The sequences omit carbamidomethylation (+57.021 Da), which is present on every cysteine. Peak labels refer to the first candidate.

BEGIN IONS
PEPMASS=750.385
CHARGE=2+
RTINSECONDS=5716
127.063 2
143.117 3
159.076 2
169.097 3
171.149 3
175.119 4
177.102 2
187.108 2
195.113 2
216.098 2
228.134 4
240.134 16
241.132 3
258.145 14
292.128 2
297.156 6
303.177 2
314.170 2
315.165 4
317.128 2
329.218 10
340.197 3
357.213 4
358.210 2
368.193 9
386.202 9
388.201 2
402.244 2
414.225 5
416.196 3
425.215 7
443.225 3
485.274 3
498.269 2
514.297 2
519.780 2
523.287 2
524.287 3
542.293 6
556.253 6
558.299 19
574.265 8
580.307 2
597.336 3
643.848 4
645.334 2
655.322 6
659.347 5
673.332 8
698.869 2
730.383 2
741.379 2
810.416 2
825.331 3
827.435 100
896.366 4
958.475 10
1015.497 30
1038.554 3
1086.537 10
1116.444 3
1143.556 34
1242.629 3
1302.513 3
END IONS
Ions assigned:
* 159.08 = int(SA)
* 169.10 = b2-H2O+
* 175.12 = y1+
* 187.11 = b2+
* 228.13 = int(AVG)
* 240.13 = b3-H2O+
* 258.15 = b3+
* 303.18 = y3+
* 315.17 = int(SAVG)
* 317.13 = int(GAGM)
* 329.22 = a4+
* 357.21 = b4+
* 414.23 = y9++
* 485.27 = b6+
* 514.30 = a7+
* 524.29 = b7-H2O+
* 542.29 = b7+
* 558.30 = y6+
* 645.33 = a8+
* 655.32 = b8-H2O+
* 659.35 = y7+
* 673.33 = b8+
* 730.38 = y8+
* 741.38 = precursor-H2O++
* 810.42 = y9-NH3+
* 827.44 = y9+
* 958.48 = y10+
* 1015.50 = y11+
* 1086.54 = y12+
* 1143.56 = y13+
* 1242.63 = y14+
Putative peptide: VSAVGAGMPATPGTAGR
Certainty: high, 99%
Modifications: none
Molecular formula: C62H106N20O21S
Monoisotopic mass: 1498.7562 Da
Explained intensity: 73%
Bond coverage: 12 of 16
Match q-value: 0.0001
Precursor neutral mass: 1498.755 Da
Order not fixed by the main ion series: V1-S2, P12-T14, A15-G16

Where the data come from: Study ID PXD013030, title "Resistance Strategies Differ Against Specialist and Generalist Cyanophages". Sample conditions: organism: Synechococcus; treatment: uninfected. Digestion enzyme: trypsin. Acquired on Q Exactive with HCD.